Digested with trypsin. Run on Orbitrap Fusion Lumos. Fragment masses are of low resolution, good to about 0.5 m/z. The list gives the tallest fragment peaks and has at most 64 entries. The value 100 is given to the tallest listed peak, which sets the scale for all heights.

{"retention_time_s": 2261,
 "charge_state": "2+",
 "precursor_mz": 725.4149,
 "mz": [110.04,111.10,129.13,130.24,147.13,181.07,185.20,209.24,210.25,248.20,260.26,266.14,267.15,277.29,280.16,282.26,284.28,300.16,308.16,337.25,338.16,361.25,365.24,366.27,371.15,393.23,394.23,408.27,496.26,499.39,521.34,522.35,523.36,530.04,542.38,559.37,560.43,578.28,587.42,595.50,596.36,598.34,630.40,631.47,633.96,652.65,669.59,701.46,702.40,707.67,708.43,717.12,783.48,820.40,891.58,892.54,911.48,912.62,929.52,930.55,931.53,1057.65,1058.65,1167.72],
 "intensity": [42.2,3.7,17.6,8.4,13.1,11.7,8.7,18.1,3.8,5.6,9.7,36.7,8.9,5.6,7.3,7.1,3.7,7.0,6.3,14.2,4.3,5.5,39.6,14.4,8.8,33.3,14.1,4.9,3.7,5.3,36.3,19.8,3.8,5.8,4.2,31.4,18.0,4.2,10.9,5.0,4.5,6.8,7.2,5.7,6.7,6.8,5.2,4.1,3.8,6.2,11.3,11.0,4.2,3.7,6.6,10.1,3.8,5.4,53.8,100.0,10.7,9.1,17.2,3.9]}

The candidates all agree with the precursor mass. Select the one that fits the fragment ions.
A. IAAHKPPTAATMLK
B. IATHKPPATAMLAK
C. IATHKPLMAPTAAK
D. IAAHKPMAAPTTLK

D
The number of matched b and y ions is 13 for A, 6 for B, 4 for C and 16 for D.

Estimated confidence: almost certain
Explained peaks: 110.04 = imm(H), 129.13 = y1-H2O, 147.13 = y1, 185.20 = b2, 260.26 = y2, 361.25 = y3, 365.24 = a4, 393.23 = b4, 521.34 = b5, 542.38 = y5-NH3, 559.37 = y5, 630.40 = y6, 701.46 = y7, 820.40 = b8, 891.58 = b9, 911.48 = y9-H2O, 929.52 = y9, 1057.65 = y10